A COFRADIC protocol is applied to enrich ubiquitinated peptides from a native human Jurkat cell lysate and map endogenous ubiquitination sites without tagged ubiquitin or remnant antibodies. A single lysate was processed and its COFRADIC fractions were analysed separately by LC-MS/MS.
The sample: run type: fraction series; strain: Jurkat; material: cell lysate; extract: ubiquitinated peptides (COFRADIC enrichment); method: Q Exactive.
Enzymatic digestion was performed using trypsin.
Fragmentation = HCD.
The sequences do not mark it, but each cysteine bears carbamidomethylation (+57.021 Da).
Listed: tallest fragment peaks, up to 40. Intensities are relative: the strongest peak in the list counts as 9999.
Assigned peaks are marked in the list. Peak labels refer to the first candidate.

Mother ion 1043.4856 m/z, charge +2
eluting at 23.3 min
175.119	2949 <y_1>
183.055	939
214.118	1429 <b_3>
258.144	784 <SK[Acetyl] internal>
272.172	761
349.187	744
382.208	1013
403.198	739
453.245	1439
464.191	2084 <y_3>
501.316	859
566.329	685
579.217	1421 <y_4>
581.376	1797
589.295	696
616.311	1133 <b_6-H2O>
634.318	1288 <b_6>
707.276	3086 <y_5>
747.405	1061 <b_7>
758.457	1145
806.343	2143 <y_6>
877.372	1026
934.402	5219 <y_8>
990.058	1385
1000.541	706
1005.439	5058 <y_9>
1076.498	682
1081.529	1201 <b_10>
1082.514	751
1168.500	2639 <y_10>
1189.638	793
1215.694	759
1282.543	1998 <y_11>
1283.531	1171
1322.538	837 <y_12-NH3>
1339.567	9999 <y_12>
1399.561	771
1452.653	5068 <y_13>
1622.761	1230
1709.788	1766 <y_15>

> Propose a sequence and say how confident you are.
1. AAAYSK[Acetyl]LGNYAGAVQDCER (0.98)